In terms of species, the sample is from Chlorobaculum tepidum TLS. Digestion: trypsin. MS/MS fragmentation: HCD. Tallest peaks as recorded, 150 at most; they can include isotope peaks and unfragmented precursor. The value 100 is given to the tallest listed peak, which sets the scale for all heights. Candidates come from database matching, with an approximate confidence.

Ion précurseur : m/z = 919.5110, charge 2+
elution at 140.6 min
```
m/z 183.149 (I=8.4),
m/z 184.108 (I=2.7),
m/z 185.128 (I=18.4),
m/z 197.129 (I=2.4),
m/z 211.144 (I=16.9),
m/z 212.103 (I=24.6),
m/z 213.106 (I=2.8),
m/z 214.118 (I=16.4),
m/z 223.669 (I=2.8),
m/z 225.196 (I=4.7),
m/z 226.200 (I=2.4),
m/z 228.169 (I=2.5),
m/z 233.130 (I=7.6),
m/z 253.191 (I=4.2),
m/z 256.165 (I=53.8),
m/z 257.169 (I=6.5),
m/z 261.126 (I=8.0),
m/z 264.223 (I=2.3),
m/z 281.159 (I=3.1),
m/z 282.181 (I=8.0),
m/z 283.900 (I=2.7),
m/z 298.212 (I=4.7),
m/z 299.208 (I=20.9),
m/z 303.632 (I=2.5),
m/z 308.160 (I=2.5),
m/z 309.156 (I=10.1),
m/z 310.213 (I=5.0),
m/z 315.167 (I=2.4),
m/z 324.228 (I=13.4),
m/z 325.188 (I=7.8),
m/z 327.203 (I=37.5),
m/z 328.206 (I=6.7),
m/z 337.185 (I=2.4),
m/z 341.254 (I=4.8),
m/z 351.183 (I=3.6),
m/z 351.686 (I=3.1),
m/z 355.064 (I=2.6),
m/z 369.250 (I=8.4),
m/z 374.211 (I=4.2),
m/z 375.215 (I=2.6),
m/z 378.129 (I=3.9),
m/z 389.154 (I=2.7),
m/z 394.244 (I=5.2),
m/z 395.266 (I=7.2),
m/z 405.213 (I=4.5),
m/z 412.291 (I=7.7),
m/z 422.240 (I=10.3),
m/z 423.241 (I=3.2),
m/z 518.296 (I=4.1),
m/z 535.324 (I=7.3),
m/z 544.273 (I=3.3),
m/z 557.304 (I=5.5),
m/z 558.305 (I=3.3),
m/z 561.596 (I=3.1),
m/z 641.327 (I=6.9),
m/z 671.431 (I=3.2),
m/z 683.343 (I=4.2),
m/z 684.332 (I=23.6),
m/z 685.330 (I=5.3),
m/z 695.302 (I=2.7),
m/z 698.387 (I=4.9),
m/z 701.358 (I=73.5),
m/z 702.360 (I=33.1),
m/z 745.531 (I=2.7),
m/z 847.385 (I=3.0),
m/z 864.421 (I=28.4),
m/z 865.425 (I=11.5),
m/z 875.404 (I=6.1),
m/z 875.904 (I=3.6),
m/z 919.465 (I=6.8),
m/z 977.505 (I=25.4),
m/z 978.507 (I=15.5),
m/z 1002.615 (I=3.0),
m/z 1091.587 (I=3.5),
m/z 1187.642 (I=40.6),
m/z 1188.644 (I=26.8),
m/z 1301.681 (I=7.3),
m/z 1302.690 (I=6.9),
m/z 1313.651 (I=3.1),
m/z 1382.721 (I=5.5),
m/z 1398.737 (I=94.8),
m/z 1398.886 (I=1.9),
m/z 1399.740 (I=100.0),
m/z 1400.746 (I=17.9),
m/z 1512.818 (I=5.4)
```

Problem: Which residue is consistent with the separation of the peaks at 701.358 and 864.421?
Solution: Observed difference: 163.063. Matching residue: tyrosine (Y). Residue mass: 163.063.

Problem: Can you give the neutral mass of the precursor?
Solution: Computed: 1837.007 Da. Method: (m/z − 1.00728) × 2.

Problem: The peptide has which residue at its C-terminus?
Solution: Residue: arginine (R).

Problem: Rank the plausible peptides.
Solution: LAAALPNPILYPPTGSSR
Confidence: confident

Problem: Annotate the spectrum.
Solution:
| m/z | ion |
|---|---|
| 701.358 | y7 |
| 864.421 | y8 |
| 977.505 | y9 |
| 1187.642 | y11 |
| 1301.681 | y12 |
| 1398.737 | y13 |
| 185.128 | b2 |
| 256.165 | b3 |
| 327.203 | b4 |
| 683.343 | y7-18 |
| 684.332 | y7-17 |
| 228.169 | a3 |
| 299.208 | a4 |
| 183.149 | int LP-28 |
| 184.108 | int PN-28 |
| 211.144 | int LP |
| 212.103 | int PN |
| 214.118 | int AAA |
| 282.181 | int ALP |
| 309.156 | int PNP |
| 324.228 | int PIL |
| 325.188 | int LPN |
| 374.211 | int LYP |
| 422.240 | int LPNP |
| 535.324 | int PNPIL |
| 698.387 | int PNPILY |
| 213.106 | int PN isotope |
| 257.169 | b3 isotope |
| 328.206 | b4 isotope |
| 423.241 | int LPNP isotope |
| 685.330 | y7-17 isotope |
| 702.360 | y7 isotope |
| 865.425 | y8 isotope |
| 978.507 | y9 isotope |
| 1188.644 | y11 isotope |
| 1302.690 | y12 isotope |
| 1399.740 | y13 isotope |
| 1400.746 | y13 2nd isotope |